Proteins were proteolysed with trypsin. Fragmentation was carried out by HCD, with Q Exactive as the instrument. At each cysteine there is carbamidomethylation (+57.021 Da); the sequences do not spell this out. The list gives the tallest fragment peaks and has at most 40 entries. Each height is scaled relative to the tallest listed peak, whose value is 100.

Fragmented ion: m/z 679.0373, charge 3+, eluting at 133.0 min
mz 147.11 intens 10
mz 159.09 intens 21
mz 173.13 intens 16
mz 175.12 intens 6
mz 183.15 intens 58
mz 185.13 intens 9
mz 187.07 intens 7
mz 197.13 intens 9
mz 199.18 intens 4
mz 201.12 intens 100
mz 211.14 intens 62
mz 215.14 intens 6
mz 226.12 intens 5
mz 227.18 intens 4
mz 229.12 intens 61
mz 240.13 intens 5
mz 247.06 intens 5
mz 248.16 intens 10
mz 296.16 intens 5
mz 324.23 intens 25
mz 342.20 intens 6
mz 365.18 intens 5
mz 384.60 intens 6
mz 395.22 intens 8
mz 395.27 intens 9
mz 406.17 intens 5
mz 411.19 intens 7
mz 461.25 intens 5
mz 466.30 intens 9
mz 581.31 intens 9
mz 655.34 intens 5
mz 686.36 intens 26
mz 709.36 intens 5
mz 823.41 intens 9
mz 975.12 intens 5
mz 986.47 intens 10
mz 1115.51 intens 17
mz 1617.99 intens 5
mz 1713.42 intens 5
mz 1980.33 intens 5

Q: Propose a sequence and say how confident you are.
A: DLIPIIAALEYNQWFTK [99%]

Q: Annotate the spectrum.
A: y1+ (147.11), immonium W (159.09), int(IP-CO) (183.15), int(IA) (185.13), int(LI-CO) (199.18), a2+ (201.12), int(IP) (211.14), int(LI) (227.18), b2+ (229.12), y2+ (248.16), int(LIP) (324.23), b3+ (342.20), y3+ (395.22), int(PIIA) (395.27), int(YNQ) (406.17), int(PIIAA) (466.30), y4+ (581.31), y5+ (709.36), y6+ (823.41), y7+ (986.47), y8+ (1115.51)